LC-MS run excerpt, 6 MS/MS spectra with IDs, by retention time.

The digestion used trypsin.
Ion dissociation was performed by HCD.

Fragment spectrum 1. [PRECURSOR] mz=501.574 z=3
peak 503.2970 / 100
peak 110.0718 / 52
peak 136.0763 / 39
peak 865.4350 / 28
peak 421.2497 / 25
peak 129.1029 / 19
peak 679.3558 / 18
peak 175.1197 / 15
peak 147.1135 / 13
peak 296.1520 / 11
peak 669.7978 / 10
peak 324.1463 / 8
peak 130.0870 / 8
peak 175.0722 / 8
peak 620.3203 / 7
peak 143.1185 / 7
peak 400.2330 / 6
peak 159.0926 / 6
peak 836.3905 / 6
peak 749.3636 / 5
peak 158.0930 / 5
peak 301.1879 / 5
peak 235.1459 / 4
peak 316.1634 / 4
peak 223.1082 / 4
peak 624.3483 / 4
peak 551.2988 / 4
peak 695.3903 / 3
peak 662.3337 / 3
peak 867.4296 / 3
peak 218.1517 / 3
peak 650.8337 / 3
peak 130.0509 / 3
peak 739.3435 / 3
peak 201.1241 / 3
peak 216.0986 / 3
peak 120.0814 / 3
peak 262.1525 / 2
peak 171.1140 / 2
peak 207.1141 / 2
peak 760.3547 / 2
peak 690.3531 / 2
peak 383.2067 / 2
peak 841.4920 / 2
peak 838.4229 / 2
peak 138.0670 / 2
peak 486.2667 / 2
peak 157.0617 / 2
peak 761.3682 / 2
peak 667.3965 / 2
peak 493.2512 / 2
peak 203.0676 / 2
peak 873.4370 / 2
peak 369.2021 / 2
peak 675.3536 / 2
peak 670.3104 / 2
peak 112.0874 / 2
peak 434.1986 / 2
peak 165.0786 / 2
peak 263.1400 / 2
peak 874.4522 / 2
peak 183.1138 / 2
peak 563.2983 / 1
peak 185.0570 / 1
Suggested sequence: DSSQEDPREVAAAK
Match confidence: fairly high
Interpreted peaks: 112.0874 = imm R-NH3, 129.1029 = y1-H2O, 130.0870 = y1-NH3, 147.1135 = y1, 175.0722 = a2, 185.0570 = b2-H2O, 201.1241 = y2-NH3, 203.0676 = b2, 218.1517 = y2, 421.2497 = y8^2, 650.8337 = y12^2, 669.7978 = b13-H2O^2, 841.4920 = y8

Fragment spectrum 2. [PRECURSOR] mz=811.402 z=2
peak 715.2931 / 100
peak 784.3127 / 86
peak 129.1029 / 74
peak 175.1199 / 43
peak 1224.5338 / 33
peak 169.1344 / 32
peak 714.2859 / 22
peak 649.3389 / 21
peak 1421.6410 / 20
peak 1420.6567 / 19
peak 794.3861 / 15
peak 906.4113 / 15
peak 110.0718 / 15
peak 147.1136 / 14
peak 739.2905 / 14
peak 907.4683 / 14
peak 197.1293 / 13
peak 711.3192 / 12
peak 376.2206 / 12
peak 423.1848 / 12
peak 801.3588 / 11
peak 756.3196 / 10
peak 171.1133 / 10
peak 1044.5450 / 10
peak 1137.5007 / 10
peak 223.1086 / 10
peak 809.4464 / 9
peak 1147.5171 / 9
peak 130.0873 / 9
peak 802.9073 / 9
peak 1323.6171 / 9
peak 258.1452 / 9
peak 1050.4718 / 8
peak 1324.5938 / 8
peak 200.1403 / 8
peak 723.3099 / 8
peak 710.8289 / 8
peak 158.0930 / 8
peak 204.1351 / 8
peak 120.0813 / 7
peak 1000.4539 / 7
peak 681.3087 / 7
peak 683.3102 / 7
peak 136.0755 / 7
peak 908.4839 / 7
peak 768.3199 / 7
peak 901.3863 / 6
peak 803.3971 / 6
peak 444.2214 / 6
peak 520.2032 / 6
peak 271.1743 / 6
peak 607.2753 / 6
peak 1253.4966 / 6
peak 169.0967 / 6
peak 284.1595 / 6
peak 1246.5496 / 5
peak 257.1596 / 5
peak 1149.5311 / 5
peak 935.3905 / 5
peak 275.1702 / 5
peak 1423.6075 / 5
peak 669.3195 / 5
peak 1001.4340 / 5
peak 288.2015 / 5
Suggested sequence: SYQQAHGEVFVTQK
Match confidence: fairly high
Interpreted peaks: 110.0718 = imm H, 120.0813 = imm F, 129.1029 = y1-H2O, 130.0873 = y1-NH3, 136.0755 = imm Y, 147.1136 = y1, 223.1086 = a2, 257.1596 = y2-H2O, 258.1452 = y2-NH3, 275.1702 = y2, 376.2206 = y3, 901.3863 = b8, 1000.4539 = b9, 1044.5450 = y9, 1147.5171 = b10

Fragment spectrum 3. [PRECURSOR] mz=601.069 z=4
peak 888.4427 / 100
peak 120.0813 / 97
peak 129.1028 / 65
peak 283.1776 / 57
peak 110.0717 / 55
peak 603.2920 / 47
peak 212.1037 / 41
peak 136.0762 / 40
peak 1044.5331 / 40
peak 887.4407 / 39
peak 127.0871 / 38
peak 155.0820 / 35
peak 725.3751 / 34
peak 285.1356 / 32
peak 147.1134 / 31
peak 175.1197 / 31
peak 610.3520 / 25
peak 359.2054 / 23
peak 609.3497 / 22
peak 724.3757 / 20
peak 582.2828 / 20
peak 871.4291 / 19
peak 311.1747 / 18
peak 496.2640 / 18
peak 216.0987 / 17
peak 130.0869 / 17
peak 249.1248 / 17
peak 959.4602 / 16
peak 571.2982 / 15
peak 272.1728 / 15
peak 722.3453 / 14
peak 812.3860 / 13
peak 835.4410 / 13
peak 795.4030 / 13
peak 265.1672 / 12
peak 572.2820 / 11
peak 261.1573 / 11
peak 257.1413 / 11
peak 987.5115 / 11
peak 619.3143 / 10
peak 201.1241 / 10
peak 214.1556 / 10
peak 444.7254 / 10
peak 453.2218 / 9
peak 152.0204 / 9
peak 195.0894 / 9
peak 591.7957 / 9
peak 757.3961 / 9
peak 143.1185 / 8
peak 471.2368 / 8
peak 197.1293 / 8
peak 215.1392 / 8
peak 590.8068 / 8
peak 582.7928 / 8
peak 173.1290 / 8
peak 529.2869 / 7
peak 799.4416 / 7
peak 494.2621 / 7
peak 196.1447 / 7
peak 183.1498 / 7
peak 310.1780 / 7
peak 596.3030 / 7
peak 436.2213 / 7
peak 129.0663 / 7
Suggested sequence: KYEPTIGVEVRPLDFQTSHGK
Match confidence: fairly high
Interpreted peaks: 110.0717 = imm H, 120.0813 = imm F, 129.1028 = y1-H2O, 130.0869 = y1-NH3, 136.0762 = imm Y, 147.1134 = y1, 619.3143 = b5, 757.3961 = y13^2, 799.4416 = b14^2, 835.4410 = y15^2, 987.5115 = b17^2

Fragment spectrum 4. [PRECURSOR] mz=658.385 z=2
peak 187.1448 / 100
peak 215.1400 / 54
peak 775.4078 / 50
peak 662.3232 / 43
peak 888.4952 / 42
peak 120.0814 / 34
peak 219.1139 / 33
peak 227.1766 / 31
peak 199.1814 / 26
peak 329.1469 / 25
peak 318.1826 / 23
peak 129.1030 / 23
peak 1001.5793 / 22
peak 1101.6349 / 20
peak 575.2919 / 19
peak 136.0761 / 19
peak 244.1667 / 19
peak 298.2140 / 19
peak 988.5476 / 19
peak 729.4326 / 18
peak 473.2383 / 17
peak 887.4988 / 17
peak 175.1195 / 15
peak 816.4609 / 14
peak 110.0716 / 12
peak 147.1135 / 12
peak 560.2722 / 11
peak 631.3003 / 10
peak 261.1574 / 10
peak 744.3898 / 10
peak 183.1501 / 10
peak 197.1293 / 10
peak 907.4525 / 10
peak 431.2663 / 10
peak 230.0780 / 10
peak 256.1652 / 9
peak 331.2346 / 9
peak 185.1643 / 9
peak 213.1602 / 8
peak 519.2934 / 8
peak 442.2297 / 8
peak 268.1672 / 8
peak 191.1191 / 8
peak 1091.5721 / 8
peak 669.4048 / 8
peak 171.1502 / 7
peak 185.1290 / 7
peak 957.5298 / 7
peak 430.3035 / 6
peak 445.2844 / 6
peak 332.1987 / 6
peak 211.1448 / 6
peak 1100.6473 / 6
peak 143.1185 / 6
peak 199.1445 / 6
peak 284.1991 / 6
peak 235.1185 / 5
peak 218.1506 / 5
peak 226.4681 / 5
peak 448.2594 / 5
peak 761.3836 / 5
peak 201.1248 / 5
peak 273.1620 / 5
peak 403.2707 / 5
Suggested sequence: TILTASPIAGFPK
Match confidence: high
Interpreted peaks: 120.0814 = imm F, 129.1030 = y1-H2O, 147.1135 = y1, 187.1448 = a2, 197.1293 = b2-H2O, 215.1400 = b2, 244.1667 = y2, 448.2594 = y4, 519.2934 = y5, 729.4326 = y7, 816.4609 = y8, 887.4988 = y9, 988.5476 = y10, 1101.6349 = y11
Likely co-fragmented peptide: LLALYLASPDNK, charge 2, m/z 659.37; its peaks: 227.1766 = b2, 261.1574 = y2, 298.2140 = b3, 473.2383 = y4, 560.2722 = y5, 744.3898 = y7, 907.4525 = y8, 1091.5721 = y10

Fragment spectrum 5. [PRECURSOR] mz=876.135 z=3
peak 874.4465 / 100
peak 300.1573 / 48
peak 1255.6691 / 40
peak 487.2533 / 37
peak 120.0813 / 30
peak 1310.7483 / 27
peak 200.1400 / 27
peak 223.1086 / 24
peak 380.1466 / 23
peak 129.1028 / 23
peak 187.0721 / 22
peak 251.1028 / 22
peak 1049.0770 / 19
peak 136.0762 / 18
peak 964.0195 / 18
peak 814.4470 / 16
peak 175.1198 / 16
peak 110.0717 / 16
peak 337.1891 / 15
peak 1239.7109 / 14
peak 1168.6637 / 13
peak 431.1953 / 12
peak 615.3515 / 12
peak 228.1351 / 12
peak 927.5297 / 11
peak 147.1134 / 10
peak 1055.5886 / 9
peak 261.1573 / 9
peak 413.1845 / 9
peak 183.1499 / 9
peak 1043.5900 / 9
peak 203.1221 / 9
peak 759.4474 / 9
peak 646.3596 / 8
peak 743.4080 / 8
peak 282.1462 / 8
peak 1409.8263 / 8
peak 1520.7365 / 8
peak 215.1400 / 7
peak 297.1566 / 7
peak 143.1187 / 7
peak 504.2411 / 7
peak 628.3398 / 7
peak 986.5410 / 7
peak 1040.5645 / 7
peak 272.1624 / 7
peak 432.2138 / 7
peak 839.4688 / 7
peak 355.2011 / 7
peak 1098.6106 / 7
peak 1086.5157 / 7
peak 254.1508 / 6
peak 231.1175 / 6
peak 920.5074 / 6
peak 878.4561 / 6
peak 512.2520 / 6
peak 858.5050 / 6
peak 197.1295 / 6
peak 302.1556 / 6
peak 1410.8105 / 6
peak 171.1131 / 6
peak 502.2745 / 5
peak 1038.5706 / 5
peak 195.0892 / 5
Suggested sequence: EGLMVGISSGANTVAALQLAQKPENK
Match confidence: high
Interpreted peaks: 129.1028 = y1-H2O, 143.1187 = internal GL-CO, 147.1134 = y1, 171.1131 = internal GL, 187.0721 = b2, 203.1221 = internal MV-CO, 231.1175 = internal MV, 261.1573 = y2, 272.1624 = a3, 282.1462 = b3-H2O, 300.1573 = b3, 302.1556 = internal GLM, 337.1891 = internal KPE-H2O, 355.2011 = internal KPE, 413.1845 = b4-H2O, 431.1953 = b4, 487.2533 = y4, 512.2520 = b5-H2O, 615.3515 = y5, 743.4080 = y6, 814.4470 = y7, 839.4688 = y16-H2O^2, 874.4465 = b9, 920.5074 = y18^2, 927.5297 = y8, 964.0195 = y19^2, 1038.5706 = y9-NH3, 1040.5645 = y21-NH3^2, 1049.0770 = y21^2, 1055.5886 = y9, 1098.6106 = y22^2, 1168.6637 = y10, 1239.7109 = y11, 1310.7483 = y12, 1409.8263 = y13

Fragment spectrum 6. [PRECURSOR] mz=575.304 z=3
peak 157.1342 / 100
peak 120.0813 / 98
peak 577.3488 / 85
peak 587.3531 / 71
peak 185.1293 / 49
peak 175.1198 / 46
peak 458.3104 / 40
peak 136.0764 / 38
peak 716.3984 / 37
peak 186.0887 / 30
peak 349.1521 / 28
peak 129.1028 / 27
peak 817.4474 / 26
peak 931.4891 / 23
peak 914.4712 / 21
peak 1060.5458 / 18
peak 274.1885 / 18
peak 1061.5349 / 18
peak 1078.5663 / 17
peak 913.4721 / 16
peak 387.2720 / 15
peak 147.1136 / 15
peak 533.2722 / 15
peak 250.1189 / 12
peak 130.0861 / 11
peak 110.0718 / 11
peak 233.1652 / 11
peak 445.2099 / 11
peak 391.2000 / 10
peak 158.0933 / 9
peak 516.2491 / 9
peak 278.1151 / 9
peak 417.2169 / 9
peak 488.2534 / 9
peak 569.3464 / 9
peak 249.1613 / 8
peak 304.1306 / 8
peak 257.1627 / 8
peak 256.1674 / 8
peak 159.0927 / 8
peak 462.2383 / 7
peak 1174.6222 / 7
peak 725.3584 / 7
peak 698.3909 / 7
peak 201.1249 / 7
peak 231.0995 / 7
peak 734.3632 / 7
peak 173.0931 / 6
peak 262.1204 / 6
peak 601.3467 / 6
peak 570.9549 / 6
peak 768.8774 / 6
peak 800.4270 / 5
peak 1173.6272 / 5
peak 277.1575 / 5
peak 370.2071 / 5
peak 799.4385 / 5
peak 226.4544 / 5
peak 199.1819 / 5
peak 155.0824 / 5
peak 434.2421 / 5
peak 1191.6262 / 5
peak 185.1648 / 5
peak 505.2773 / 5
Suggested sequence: ALANYLFNTEEALVR
Match confidence: high
Interpreted peaks: 120.0813 = imm F, 136.0764 = imm Y, 157.1342 = a2, 158.0933 = y1-NH3, 175.1198 = y1, 185.1293 = b2, 186.0887 = internal AN, 231.0995 = internal TE, 249.1613 = internal YL-CO, 250.1189 = internal NY-CO, 256.1674 = b3, 257.1627 = y2-NH3, 262.1204 = internal FN, 274.1885 = y2, 277.1575 = internal YL, 278.1151 = internal NY, 349.1521 = internal ANY, 370.2071 = b4, 387.2720 = y3, 391.2000 = internal NYL, 458.3104 = y4, 462.2383 = internal LANY, 505.2773 = a5, 516.2491 = b5-NH3, 533.2722 = b5, 569.3464 = y5-H2O, 587.3531 = y5, 698.3909 = y6-H2O, 716.3984 = y6, 799.4385 = y7-H2O, 800.4270 = y7-NH3, 817.4474 = y7, 913.4721 = y8-H2O, 914.4712 = y8-NH3, 931.4891 = y8, 1060.5458 = y9-H2O, 1061.5349 = y9-NH3, 1078.5663 = y9, 1173.6272 = y10-H2O, 1174.6222 = y10-NH3, 1191.6262 = y10